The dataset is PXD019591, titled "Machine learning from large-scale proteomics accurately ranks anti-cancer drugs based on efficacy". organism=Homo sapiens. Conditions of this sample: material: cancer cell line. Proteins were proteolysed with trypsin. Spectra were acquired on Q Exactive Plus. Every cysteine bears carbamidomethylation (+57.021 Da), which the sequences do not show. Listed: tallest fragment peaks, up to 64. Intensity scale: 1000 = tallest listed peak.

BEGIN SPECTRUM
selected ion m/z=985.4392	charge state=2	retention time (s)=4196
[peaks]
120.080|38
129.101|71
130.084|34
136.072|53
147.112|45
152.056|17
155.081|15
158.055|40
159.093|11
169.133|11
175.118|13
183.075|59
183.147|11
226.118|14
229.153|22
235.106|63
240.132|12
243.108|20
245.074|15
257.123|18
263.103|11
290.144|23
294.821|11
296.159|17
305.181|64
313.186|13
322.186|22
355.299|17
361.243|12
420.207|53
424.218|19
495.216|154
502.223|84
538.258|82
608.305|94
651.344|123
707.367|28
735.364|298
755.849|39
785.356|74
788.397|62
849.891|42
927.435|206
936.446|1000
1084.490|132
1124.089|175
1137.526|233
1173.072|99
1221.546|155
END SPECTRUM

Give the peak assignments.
{"y1 +K": 147.112, "y3 +AS": 305.181, "y4 +D": 420.207, "y7 +PFA": 735.364, "y10 +SFD": 1084.490, "y11 +H": 1221.546, "y1-H2O": 129.101, "y1-NH3": 130.084, "b2-H3PO4": 183.075, "b3-H3PO4": 296.159, "b4-H3PO4": 424.218, "b5-H3PO4": 538.258, "b6-H3PO4": 651.344, "b7-H3PO4": 788.397, "b10-H3PO4": 1137.526, "precursor-H3PO4++": 936.446, "int(SF)": 235.106, "int(QN)": 243.108, "int(FD)": 263.103, "int(AIQ)": 313.186, "imm F": 120.080}

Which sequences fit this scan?
[Acetyl]-S[Phospho]AIQNLHSFDPFADASK
Chance of being right: 99%

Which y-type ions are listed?
y1, y3, y4, y7, y10 and y11.

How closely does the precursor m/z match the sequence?
Referenced to the computed m/z of 985.4382, the error is +1.0 ppm.

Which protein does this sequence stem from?
Eukaryotic translation initiation factor 1 (EIF1, P41567), residues 2 to 18.